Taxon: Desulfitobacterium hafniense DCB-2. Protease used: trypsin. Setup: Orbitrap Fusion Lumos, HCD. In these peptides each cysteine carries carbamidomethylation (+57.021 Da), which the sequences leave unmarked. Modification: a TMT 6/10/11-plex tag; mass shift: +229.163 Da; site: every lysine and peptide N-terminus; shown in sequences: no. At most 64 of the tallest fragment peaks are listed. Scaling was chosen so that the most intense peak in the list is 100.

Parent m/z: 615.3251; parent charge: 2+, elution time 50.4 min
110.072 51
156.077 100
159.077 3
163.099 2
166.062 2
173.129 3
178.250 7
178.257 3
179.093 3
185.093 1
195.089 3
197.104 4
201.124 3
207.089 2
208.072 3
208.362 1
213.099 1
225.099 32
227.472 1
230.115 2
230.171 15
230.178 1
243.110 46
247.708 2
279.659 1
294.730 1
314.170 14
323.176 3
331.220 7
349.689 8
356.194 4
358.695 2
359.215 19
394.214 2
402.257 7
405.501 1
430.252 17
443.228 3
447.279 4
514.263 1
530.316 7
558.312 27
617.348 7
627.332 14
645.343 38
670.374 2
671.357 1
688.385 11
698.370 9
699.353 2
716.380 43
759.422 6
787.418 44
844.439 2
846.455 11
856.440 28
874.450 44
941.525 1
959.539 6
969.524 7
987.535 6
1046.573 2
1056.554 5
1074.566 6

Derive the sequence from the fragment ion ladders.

Neutral mass 1228.636 Da (precursor m/z 615.3251, 2+).

Take water plus a proton (19.018) as the start and read the y series from the C-terminus:
y1 156.077: +137.059 = H
y2 243.110: +87.033 = S
y3 356.194: +113.084 = L/I
y4 443.228: +87.034 = S
y5 514.263: +71.035 = A
Subtracting the last y ion from MH+: 715.38 = a gap, not read here

Reading from the N-terminal end, the b series starts at a proton (1.007):
b1 359.215: +358.208 = E with the terminal +229.16
b2 430.252: +71.037 = A
b3 558.312: +128.060 = Q
b4 645.343: +87.031 = S
b5 716.380: +71.037 = A
b6 787.418: +71.038 = A
b7 874.450: +87.032 = S
b8 987.535: +113.085 = L/I
b9 1074.566: +87.031 = S
Difference between MH+ less water and the last b ion: 137.07 = H

Peptide: EAQSAASLSH | calculated mass: 1228.625 Da. The ladders do not distinguish L from I.

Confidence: 99%
Ions assigned: {"y1": 156.077, "Imm-H": 110.072, "y2": 243.110, "b7": 874.450, "b6": 787.418, "b5": 716.380, "b4": 645.343, "y2-18": 225.099, "b7-18": 856.440, "b3": 558.312, "b1": 359.215, "b2": 430.252, "cleaved tag": 230.171, "b4-18": 627.332, "a5": 688.385, "a7": 846.455, "b5-18": 698.370, "b8-18": 969.524, "a3": 530.316, "a1": 331.220, "a2": 402.257, "a4": 617.348, "a6": 759.422, "b8": 987.535, "b9": 1074.566, "a8": 959.539, "b9-18": 1056.554, "y3": 356.194, "int SL-28": 173.129, "int SL": 201.124, "y4": 443.228, "int SA": 159.077, "a9": 1046.573, "int SAA": 230.115, "b5-17": 699.353, "y5": 514.263}